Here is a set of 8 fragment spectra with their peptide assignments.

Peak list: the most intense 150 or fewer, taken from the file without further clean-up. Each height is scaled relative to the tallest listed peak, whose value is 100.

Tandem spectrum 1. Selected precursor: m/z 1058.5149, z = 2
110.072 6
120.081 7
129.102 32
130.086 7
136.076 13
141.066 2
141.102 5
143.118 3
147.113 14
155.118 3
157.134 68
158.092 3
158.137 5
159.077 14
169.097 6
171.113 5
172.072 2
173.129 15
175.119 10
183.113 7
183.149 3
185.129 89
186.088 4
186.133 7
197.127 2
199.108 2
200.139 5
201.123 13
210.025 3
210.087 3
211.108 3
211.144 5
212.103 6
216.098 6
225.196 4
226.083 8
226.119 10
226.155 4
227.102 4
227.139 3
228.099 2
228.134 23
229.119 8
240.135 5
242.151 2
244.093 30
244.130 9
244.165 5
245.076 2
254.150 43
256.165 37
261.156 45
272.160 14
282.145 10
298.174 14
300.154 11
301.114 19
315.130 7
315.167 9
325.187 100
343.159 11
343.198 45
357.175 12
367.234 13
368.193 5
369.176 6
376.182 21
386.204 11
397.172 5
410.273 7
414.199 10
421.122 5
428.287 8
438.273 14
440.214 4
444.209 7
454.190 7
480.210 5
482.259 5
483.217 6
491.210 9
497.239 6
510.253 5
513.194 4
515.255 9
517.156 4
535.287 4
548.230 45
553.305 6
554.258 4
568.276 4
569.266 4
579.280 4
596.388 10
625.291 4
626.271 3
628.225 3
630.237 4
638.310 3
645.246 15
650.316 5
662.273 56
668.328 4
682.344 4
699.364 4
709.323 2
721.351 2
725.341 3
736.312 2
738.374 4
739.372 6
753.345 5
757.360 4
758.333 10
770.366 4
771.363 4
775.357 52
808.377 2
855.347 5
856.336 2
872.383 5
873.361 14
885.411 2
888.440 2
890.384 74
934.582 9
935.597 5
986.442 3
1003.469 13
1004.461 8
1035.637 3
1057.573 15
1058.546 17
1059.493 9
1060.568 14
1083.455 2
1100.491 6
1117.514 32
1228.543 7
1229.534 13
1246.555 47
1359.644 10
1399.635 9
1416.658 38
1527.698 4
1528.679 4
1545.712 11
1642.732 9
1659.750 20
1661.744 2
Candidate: AIASINEGIENIDLNGDDNK with an M+1 precursor
Assignment confidence: confident
Not ruled out: nothing close
Ions assigned: y(1) at 147.113 | y(2) at 261.156 | y(3) at 376.182 | y(4) at 491.210 | y(5) at 548.230 | y(6) at 662.273 | y(7) at 775.357 | y(8) at 890.384 | y(9) at 1003.469 | y(10) at 1117.514 | y(11) at 1246.555 | y(12) at 1359.644 | y(13) at 1416.658 | y(14) at 1545.712 | y(15) at 1659.750 | b(2) at 185.129 | b(3) at 256.165 | b(4) at 343.198 | b(7) at 699.364 | y(1)-H2O at 129.102 | y(1)-NH3 at 130.086 | y(2)-NH3 at 244.130 | y(6)-NH3 at 645.246 | y(7)-NH3 at 758.333 | y(8)-H2O at 872.383 | y(8)-NH3 at 873.361 | y(9)-NH3 at 986.442 | y(10)-NH3 at 1100.491 | y(11)-H2O at 1228.543 | y(11)-NH3 at 1229.534 | y(13)-NH3 at 1399.635 | y(14)-H2O at 1527.698 | y(14)-NH3 at 1528.679 | y(15)-NH3 at 1642.732 | b(4)-H2O at 325.187 | b(5)-H2O at 438.273 | b(7)-NH3 at 682.344 | b(8)-H2O at 738.374 | a(2) at 157.134 | int(AS-H2O) at 141.066 | int(GI-CO) at 143.118 | int(AS) at 159.077 | int(GI) at 171.113 | int(NG) at 172.072 | int(SI-CO) at 173.129 | int(SI-H2O) at 183.113 | int(IN-CO) at 200.139 | int(SI) at 201.123 | int(NE-CO) at 216.098 | int(NE-H2O) at 226.083 | int(IN) at 228.134 | int(ID) at 229.119 | int(NE) at 244.093 | int(IAS-H2O) at 254.150 | int(IAS) at 272.160 | int(EGI-H2O) at 282.145 | int(EGI) at 300.154 | int(NEG) at 301.114 | int(SIN) at 315.167 | int(NID) at 343.159 | int(INE) at 357.175 | int(ASIN) at 386.204 | int(INEG) at 414.199 | int(SINE) at 444.209 | a(2)+i at 158.137 | b(2)+i at 186.133 | b(8)-H2O+i at 739.372 | y(9)+i at 1004.461

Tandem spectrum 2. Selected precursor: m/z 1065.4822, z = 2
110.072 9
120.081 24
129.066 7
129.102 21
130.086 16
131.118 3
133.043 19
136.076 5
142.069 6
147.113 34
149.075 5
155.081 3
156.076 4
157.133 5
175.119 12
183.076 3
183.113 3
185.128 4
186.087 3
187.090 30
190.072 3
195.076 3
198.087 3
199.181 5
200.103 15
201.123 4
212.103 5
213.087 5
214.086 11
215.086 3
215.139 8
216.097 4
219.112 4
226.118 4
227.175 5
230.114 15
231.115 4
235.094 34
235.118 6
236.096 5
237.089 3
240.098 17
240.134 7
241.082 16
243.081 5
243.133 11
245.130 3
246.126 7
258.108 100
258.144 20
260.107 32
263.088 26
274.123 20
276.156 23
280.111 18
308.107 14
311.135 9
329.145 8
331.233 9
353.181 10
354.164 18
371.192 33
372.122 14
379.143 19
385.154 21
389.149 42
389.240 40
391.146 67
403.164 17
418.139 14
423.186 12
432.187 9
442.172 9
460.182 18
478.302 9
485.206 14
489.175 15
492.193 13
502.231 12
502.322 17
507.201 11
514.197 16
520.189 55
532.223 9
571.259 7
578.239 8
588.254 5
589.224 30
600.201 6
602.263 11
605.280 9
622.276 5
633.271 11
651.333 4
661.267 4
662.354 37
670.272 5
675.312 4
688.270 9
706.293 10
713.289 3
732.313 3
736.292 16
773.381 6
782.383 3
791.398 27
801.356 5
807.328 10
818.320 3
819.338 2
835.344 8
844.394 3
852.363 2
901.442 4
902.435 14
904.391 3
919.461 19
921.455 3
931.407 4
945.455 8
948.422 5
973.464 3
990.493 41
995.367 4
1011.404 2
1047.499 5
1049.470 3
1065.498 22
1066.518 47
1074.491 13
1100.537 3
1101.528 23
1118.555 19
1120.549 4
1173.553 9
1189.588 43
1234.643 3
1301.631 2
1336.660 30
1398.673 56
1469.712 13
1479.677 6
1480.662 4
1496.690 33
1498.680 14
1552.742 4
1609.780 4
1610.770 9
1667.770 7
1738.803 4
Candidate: MMQEIC(+57.02)FAQAQEC(+57.02)ILEK with an M+1 precursor
Assignment confidence: confident
Not ruled out: nothing close
Ions assigned: y(1) at 147.113 | y(2) at 276.156 | y(3) at 389.240 | y(4) at 502.322 | y(5) at 662.354 | y(6) at 791.398 | y(7) at 919.461 | y(8) at 990.493 | y(9) at 1118.555 | y(10) at 1189.588 | y(11) at 1336.660 | y(12) at 1496.690 | y(13) at 1609.780 | y(14) at 1738.803 | b(2) at 263.088 | b(3) at 391.146 | b(4) at 520.189 | b(5) at 633.271 | b(8) at 1011.404 | y(1)-H2O at 129.102 | y(1)-NH3 at 130.086 | y(2)-H2O at 258.144 | y(6)-H2O at 773.381 | y(7)-H2O at 901.442 | y(7)-NH3 at 902.435 | y(8)-NH3 at 973.464 | y(9)-H2O at 1100.537 | y(9)-NH3 at 1101.528 | a(2) at 235.094 | a(4) at 492.193 | a(5) at 605.280 | int(AQE-H2O) at 311.135 | int(AQE) at 329.145 | int(QEI-H2O) at 353.181 | int(QEI) at 371.192 | int(C(+57.02)FA) at 379.143 | int(EIC(+57.02)-H2O) at 385.154 | int(MQE) at 389.149 | int(EIC(+57.02)) at 403.164 | int(QEC(+57.02)) at 418.139 | int(AQEC(+57.02)) at 489.175 | int(MQEI) at 502.231 | int(C(+57.02)FAQ) at 507.201 | imm F at 120.081 | imm C(cam) at 133.043 | a(2)+i at 236.096 | y(13)+i at 1610.770

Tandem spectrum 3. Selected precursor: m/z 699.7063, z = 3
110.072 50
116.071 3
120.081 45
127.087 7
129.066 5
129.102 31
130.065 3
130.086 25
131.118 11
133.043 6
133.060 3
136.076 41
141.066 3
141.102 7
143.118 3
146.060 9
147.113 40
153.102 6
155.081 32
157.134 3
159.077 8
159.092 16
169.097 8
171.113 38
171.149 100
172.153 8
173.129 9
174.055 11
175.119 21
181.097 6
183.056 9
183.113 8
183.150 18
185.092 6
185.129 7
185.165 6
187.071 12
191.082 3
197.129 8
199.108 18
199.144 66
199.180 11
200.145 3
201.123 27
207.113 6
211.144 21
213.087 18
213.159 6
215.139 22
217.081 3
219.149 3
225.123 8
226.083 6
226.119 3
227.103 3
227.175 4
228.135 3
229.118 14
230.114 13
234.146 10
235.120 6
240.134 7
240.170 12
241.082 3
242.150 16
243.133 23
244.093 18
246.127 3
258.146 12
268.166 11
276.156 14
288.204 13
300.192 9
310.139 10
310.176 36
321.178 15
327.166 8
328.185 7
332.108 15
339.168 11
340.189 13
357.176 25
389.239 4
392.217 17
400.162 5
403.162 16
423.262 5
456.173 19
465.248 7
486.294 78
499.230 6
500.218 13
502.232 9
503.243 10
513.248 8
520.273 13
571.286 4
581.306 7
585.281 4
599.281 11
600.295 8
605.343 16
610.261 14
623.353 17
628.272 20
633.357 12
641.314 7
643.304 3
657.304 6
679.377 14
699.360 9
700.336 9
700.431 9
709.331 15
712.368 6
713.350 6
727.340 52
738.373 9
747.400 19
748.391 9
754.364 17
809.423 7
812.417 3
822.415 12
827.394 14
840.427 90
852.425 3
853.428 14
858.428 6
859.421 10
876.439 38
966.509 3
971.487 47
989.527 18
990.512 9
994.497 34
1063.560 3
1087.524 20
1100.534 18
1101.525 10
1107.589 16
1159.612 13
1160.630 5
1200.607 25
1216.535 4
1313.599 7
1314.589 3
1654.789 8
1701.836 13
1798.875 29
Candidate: EVFHDVLPGIIENLQASSK with an M+1 precursor
Assignment confidence: confident
Not ruled out: nothing close
Ions assigned: y(1) at 147.113 | y(2) at 234.146 | y(3) at 321.178 | y(4) at 392.217 | y(5) at 520.273 | y(6) at 633.357 | y(7) at 747.400 | y(8) at 876.439 | y(9) at 989.527 | b(2) at 229.118 | b(4) at 513.248 | b(5) at 628.272 | b(6) at 727.340 | b(7) at 840.427 | b(9) at 994.497 | b(10) at 1107.589 | y(1)-H2O at 129.102 | y(1)-NH3 at 130.086 | y(5)-NH3 at 503.243 | y(8)-H2O at 858.428 | y(8)-NH3 at 859.421 | b(5)-H2O at 610.261 | b(6)-H2O at 709.331 | b(7)-H2O at 822.415 | b(18)-H2O(2+) at 966.509 | a(2) at 201.123 | int(LPG) at 268.166 | int(DVL) at 328.185 | int(IEN-H2O) at 339.168 | int(IEN) at 357.176 | int(FHD) at 400.162 | int(HDVL) at 465.248 | int(VFHD) at 499.230 | imm H at 110.072 | imm F at 120.081 | y(7)+i at 748.391

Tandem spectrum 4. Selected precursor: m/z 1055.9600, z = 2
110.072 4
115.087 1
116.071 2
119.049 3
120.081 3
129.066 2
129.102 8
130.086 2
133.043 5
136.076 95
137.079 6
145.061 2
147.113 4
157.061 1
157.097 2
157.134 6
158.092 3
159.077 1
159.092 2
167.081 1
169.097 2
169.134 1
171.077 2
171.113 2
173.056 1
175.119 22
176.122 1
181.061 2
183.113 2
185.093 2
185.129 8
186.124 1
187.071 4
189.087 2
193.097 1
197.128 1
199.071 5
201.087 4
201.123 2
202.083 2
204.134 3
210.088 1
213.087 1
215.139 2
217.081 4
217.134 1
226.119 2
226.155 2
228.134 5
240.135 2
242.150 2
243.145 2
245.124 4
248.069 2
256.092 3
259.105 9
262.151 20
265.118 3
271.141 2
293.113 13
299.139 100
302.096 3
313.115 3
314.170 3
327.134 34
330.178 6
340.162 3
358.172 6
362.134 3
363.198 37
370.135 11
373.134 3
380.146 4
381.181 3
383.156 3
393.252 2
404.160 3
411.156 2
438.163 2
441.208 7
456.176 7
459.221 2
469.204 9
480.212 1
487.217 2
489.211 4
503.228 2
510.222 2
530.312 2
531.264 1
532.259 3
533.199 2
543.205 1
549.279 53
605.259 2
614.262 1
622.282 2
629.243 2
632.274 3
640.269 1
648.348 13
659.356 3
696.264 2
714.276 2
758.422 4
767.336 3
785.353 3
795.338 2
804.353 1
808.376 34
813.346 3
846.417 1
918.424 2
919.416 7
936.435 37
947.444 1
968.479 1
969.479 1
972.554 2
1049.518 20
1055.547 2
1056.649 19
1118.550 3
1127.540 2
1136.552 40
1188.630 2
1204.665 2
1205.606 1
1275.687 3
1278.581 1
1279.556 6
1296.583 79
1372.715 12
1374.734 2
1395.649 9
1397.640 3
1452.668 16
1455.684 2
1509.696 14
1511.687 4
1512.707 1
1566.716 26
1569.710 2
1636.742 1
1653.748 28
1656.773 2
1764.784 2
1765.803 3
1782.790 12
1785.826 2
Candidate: YYESGGGVC(+57.02)SLQC(+57.02)VWTSR with an M+2 precursor
Assignment confidence: confident
Not ruled out: nothing close
Ions assigned: y(1) at 175.119 | y(2) at 262.151 | y(3) at 363.198 | y(4) at 549.279 | y(5) at 648.348 | y(6) at 808.376 | y(7) at 936.435 | y(8) at 1049.518 | y(9) at 1136.552 | y(10) at 1296.583 | y(11) at 1395.649 | y(12) at 1452.668 | y(13) at 1509.696 | y(14) at 1566.716 | y(15) at 1653.748 | y(16) at 1782.790 | b(2) at 327.134 | b(3) at 456.176 | b(4) at 543.205 | b(7) at 714.276 | b(8) at 813.346 | y(1)-NH3 at 158.092 | y(2)-NH3 at 245.124 | y(4)-H2O at 531.264 | y(7)-H2O at 918.424 | y(7)-NH3 at 919.416 | y(9)-H2O at 1118.550 | y(10)-H2O at 1278.581 | y(10)-NH3 at 1279.556 | y(16)-H2O at 1764.784 | b(3)-H2O at 438.163 | b(7)-H2O at 696.264 | b(8)-H2O at 795.338 | a(2) at 299.139 | a(8) at 785.353 | int(GV-CO) at 129.102 | int(SG) at 145.061 | int(GV) at 157.097 | int(TS-H2O) at 171.077 | int(SL-H2O) at 183.113 | int(TS) at 189.087 | int(ES-H2O) at 199.071 | int(SL) at 201.123 | int(SGG) at 202.083 | int(ES) at 217.081 | int(LQ) at 242.150 | int(C(+57.02)S) at 248.069 | int(SGGG) at 259.105 | int(YE-CO) at 265.118 | int(GGGV) at 271.141 | int(YE) at 293.113 | int(YES-H2O) at 362.134 | int(YES) at 380.146 | int(GVC(+57.02)S) at 404.160 | int(C(+57.02)SLQ) at 489.211 | imm C(cam) at 133.043 | imm Y at 136.076 | imm W at 159.092 | imm Y+i at 137.079 | y(1)+i at 176.122 | y(4)-H2O+i at 532.259 | y(16)-H2O+i at 1765.803

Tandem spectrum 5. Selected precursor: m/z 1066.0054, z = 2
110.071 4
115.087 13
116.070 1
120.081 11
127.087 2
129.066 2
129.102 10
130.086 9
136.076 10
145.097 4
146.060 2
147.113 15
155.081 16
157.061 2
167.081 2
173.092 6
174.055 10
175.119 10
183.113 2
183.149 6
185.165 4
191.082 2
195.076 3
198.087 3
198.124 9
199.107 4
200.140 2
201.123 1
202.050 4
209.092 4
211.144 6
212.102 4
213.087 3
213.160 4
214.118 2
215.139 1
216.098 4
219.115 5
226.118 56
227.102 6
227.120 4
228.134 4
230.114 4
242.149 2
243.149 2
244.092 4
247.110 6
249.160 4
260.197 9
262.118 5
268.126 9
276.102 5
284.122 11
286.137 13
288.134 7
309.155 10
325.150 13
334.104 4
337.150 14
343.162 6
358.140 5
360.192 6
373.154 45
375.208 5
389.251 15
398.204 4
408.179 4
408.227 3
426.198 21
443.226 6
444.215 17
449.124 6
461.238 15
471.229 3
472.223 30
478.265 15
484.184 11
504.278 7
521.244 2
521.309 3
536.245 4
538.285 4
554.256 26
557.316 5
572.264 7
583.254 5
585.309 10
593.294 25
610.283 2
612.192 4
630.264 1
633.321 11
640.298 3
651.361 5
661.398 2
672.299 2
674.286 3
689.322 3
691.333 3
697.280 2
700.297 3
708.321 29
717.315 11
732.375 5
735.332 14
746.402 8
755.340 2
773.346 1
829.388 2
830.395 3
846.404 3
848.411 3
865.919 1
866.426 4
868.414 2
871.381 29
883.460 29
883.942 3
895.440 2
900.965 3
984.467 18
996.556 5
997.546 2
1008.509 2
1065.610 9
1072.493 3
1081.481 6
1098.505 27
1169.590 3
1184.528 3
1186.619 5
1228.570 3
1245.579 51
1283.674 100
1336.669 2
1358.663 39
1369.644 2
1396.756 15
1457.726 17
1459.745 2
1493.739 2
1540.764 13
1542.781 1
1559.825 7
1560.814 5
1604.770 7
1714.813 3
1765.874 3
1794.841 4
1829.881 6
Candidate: ATEPQM(+15.99)VLFNLYDDW(+31.99)LK
Assignment confidence: fairly confident
Not ruled out: nothing close
Ions assigned: y(1) at 147.113 | y(2) at 260.197 | y(3) at 478.265 | y(4) at 593.294 | y(5) at 708.321 | y(6) at 871.381 | y(7) at 984.467 | y(8) at 1098.505 | y(9) at 1245.579 | y(10) at 1358.663 | y(11) at 1457.726 | y(12) at 1604.770 | y(14) at 1829.881 | b(2) at 173.092 | b(6) at 674.286 | b(7) at 773.346 | y(1)-H2O at 129.102 | y(1)-NH3 at 130.086 | y(3)-NH3 at 461.238 | y(8)-NH3 at 1081.481 | y(12)-CH4SO at 1540.764 | y(13)-H2O at 1714.813 | y(14)-CH4SO at 1765.874 | b(2)-H2O at 155.081 | b(3)-H2O at 284.122 | b(6)-CH4SO at 610.283 | b(7)-H2O at 755.340 | a(2) at 145.097 | int(M(+15.99)VL) at 360.192 | int(PQM(+15.99)) at 373.154 | int(LFN) at 375.208 | int(DDW(+31.99)) at 449.124 | int(PQM(+15.99)V) at 472.223 | int(PQM(+15.99)VL) at 585.309 | int(YDDW(+31.99)) at 612.192 | int(PQM(+15.99)VLF) at 732.375 | imm F at 120.081 | imm Y at 136.076

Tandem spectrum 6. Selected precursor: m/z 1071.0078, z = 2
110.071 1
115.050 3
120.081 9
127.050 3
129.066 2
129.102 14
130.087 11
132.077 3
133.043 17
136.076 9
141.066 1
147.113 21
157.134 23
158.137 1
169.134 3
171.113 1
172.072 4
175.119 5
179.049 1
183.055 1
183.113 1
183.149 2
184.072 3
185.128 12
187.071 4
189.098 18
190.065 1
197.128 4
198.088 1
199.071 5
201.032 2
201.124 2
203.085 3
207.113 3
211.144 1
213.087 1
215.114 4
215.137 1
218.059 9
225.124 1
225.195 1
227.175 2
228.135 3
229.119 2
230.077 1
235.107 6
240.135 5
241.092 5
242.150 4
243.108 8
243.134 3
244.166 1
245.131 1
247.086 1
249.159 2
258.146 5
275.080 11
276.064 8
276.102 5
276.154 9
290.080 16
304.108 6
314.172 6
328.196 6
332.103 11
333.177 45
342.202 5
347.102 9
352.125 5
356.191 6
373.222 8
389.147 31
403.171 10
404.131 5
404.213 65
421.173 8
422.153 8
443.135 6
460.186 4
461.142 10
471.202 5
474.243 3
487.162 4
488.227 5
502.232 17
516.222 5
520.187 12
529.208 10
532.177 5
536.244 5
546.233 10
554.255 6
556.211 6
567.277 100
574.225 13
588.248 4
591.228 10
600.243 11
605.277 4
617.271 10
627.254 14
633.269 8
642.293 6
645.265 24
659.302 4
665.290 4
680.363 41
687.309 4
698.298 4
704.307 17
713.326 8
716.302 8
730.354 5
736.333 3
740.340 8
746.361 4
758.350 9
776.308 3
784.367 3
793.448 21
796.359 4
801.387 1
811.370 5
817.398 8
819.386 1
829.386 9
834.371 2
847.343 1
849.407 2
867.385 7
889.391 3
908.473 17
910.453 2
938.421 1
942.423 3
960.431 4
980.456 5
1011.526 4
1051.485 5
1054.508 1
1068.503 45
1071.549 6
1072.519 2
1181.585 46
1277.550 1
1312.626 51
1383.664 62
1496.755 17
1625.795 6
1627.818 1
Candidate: ALGGGC(+57.02)ELAMLC(+57.02)DIIYAGEK
Assignment confidence: confident
Not ruled out: nothing close
Ions assigned: y(1) at 147.113 | y(2) at 276.154 | y(3) at 333.177 | y(4) at 404.213 | y(5) at 567.277 | y(6) at 680.363 | y(7) at 793.448 | y(8) at 908.473 | y(9) at 1068.503 | y(10) at 1181.585 | y(11) at 1312.626 | y(12) at 1383.664 | y(13) at 1496.755 | y(14) at 1625.795 | b(2) at 185.128 | b(3) at 242.150 | b(5) at 356.191 | b(6) at 516.222 | b(7) at 645.265 | b(8) at 758.350 | b(9) at 829.386 | b(10) at 960.431 | y(1)-H2O at 129.102 | y(1)-NH3 at 130.087 | y(2)-H2O at 258.146 | y(9)-NH3 at 1051.485 | b(7)-H2O at 627.254 | b(8)-H2O at 740.340 | b(9)-H2O at 811.370 | b(10)-H2O at 942.423 | a(2) at 157.134 | a(5) at 328.196 | a(6) at 488.227 | a(7) at 617.271 | a(8) at 730.354 | a(9) at 801.387 | int(GG) at 115.050 | int(AG) at 129.066 | int(LG) at 171.113 | int(GGG) at 172.072 | int(GE) at 187.071 | int(GC(+57.02)-CO) at 190.065 | int(DI-CO) at 201.124 | int(AM) at 203.085 | int(YA-CO) at 207.113 | int(EL-CO) at 215.137 | int(GC(+57.02)) at 218.059 | int(EL-H2O) at 225.124 | int(II) at 227.175 | int(LGG) at 228.135 | int(DI) at 229.119 | int(YA) at 235.107 | int(EL) at 243.134 | int(ML) at 245.131 | int(GGC(+57.02)) at 275.080 | int(C(+57.02)D) at 276.064 | int(C(+57.02)E) at 290.080 | int(ELA) at 314.172 | int(GGGC(+57.02)) at 332.103 | int(DII) at 342.202 | int(GC(+57.02)E) at 347.102 | int(LC(+57.02)D) at 389.147 | int(C(+57.02)EL) at 403.171 | int(YAGE) at 421.173 | int(GC(+57.02)EL) at 460.186 | int(LC(+57.02)DI) at 502.232 | int(MLC(+57.02)D) at 520.187 | imm C(cam) at 133.043 | imm Y at 136.076 | a(2)+i at 158.137

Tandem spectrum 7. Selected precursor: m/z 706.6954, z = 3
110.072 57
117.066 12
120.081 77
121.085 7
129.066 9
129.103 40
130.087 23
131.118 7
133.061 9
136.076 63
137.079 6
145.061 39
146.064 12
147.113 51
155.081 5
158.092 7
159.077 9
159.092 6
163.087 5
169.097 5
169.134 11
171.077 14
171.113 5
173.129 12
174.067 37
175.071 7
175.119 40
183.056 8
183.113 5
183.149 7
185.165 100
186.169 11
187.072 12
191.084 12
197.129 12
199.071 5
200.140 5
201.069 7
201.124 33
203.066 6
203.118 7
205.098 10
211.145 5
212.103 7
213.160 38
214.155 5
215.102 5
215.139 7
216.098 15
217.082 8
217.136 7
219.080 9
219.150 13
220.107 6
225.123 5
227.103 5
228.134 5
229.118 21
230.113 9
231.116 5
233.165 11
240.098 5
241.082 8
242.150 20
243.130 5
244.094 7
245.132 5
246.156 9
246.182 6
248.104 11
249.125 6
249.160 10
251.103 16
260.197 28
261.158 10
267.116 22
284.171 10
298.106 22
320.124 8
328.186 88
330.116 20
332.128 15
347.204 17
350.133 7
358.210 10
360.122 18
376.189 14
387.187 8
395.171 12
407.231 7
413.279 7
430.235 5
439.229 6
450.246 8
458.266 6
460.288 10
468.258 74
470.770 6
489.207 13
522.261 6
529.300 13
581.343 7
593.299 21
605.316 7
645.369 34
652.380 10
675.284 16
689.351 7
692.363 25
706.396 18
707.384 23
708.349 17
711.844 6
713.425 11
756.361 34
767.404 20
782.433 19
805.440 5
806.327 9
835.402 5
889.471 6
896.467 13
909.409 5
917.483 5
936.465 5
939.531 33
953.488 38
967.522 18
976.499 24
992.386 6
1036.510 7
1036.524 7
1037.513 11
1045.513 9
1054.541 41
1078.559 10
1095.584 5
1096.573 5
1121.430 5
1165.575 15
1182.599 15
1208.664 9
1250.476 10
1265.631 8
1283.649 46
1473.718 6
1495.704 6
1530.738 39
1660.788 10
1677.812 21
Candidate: LVDLFGW(+3.99)TQTGNHGQITAR
Assignment confidence: fairly confident
Not ruled out: nothing close
Ions assigned: y(1) at 175.119 | y(2) at 246.156 | y(3) at 347.204 | y(4) at 460.288 | y(7) at 782.433 | y(8) at 896.467 | y(9) at 953.488 | y(10) at 1054.541 | y(11) at 1182.599 | y(12) at 1283.649 | y(15) at 1677.812 | b(2) at 213.160 | b(3) at 328.186 | b(13) at 1473.718 | b(14) at 1530.738 | y(1)-NH3 at 158.092 | y(10)-H2O at 1036.524 | y(10)-NH3 at 1037.513 | y(12)-H2O at 1265.631 | y(15)-NH3 at 1660.788 | a(2) at 185.165 | int(TG) at 159.077 | int(IT-H2O) at 197.129 | int(DL-CO) at 201.124 | int(FG) at 205.098 | int(TQ-H2O) at 212.103 | int(QI-CO) at 214.155 | int(VD) at 215.102 | int(IT) at 215.139 | int(GW(+3.99)-CO) at 220.107 | int(DL) at 229.118 | int(TQ) at 230.113 | int(LF-CO) at 233.165 | int(QI) at 242.150 | int(GW(+3.99)) at 248.104 | int(LF) at 261.158 | int(DLF) at 376.189 | int(FGW(+3.99)) at 395.171 | imm H at 110.072 | imm F at 120.081 | imm W at 159.092 | imm F+i at 121.085 | a(2)+i at 186.169

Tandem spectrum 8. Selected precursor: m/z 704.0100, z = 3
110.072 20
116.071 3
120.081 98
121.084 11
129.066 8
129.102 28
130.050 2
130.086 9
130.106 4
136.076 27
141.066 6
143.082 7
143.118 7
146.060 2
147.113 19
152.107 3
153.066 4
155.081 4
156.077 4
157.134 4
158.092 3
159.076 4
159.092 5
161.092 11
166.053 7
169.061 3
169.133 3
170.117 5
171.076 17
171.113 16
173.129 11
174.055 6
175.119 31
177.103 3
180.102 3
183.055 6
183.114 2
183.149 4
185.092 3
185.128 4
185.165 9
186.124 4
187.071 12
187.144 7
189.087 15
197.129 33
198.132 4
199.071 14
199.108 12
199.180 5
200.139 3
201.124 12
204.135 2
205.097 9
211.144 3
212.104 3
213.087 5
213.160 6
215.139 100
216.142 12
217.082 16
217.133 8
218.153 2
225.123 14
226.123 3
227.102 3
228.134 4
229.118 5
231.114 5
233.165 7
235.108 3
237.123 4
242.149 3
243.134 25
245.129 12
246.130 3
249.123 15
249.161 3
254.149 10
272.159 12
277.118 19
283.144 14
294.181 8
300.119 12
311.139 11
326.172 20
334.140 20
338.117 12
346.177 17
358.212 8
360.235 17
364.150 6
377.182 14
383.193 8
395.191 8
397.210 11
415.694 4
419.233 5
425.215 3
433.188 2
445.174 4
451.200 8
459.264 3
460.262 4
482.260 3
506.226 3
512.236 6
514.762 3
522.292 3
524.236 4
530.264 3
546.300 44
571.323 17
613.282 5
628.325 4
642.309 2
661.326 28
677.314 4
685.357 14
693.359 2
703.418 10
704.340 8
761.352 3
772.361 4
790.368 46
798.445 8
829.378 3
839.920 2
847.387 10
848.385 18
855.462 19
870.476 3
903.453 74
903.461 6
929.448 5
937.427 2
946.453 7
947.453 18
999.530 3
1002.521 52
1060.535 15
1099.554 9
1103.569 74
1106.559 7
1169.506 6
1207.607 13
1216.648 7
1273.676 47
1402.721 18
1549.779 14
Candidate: ELTSEFEGLTVLEDGEGKR with an M+1 precursor
Assignment confidence: fairly confident
Not ruled out: nothing close
Ions assigned: y(1) at 175.119 | y(3) at 360.235 | y(5) at 546.300 | y(6) at 661.326 | y(7) at 790.368 | y(8) at 903.453 | y(9) at 1002.521 | y(10) at 1103.569 | y(11) at 1216.648 | y(12) at 1273.676 | y(13) at 1402.721 | y(14) at 1549.779 | y(15)(2+) at 839.920 | b(2) at 243.134 | y(1)-NH3 at 158.092 | y(7)-H2O at 772.361 | b(2)-H2O at 225.123 | b(3)-H2O at 326.172 | a(2) at 215.139 | int(GL-CO) at 143.118 | int(EG-CO) at 159.076 | int(TS-CO) at 161.092 | int(EG-H2O) at 169.061 | int(TS-H2O) at 171.076 | int(GL) at 171.113 | int(TV-CO) at 173.129 | int(TV-H2O) at 183.114 | int(VL-CO) at 185.165 | int(GK) at 186.124 | int(EG) at 187.071 | int(TS) at 189.087 | int(SE-H2O) at 199.071 | int(TV) at 201.124 | int(VL) at 213.160 | int(SE) at 217.082 | int(EF-CO) at 249.123 | int(GLT-H2O) at 254.149 | int(GLT) at 272.159 | int(EF) at 277.118 | int(FEG) at 334.140 | int(SEF) at 364.150 | imm F at 120.081 | imm F+i at 121.084 | a(2)+i at 216.142 | b(2)-H2O+i at 226.123

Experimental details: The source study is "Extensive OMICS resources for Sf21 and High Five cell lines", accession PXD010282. The study covers Spodoptera frugiperda and Trichoplusia ni. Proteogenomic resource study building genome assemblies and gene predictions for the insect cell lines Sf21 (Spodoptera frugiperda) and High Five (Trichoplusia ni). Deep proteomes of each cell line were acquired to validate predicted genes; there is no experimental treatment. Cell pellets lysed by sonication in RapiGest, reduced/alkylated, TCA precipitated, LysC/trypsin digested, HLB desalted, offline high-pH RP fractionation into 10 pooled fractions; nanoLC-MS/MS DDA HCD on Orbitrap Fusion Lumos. Proteins were proteolysed with trypsin. Note that fragments of known charge are reported as if singly charged.